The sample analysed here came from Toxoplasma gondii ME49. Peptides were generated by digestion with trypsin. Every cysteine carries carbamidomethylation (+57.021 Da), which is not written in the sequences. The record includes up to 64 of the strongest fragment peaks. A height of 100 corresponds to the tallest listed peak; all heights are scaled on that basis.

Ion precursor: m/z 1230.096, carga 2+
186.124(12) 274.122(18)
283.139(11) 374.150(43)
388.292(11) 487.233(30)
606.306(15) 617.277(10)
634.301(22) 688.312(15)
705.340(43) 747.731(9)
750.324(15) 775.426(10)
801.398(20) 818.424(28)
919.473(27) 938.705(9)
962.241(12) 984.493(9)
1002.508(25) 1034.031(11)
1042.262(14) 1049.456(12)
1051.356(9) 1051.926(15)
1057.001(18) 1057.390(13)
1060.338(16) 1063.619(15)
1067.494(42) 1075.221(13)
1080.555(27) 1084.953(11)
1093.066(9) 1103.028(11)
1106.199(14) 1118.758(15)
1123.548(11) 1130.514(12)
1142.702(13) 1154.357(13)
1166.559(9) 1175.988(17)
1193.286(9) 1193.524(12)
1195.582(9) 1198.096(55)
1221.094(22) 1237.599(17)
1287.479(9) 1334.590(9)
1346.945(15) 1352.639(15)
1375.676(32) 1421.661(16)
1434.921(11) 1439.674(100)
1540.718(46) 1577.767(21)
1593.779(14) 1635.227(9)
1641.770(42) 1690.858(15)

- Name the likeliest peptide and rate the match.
  NVCLFALTTPM(ox)DFGTEEEKLK
Certainty: 99%

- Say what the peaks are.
  a2: 186.124
CL internal: 274.122
b3: 374.150
y3: 388.292
b4: 487.233
a5: 606.306
b5-NH3: 617.277
b5: 634.301
b6-NH3: 688.312
b6: 705.340
y6: 775.426
b7-NH3: 801.398
b7: 818.424
b8: 919.473
b9-H2O: 1002.508
y9: 1080.555
y19++: 1123.548
y10: 1195.582
precursor-CH4SO++: 1198.096
precursor-H2O++: 1221.094
y12-CH4SO: 1375.676
y12-H2O: 1421.661
y12: 1439.674
y13: 1540.718
y14-CH4SO: 1577.767
y14: 1641.770
y15-CH4SO: 1690.858

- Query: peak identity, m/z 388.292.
  m/z 388.292 is y3: the last 3 residues (KLK), charge 1+.

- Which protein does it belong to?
  Acetyl-CoA carboxylase ACC1 (ACC1, S8FE00), residues 1416 to 1436.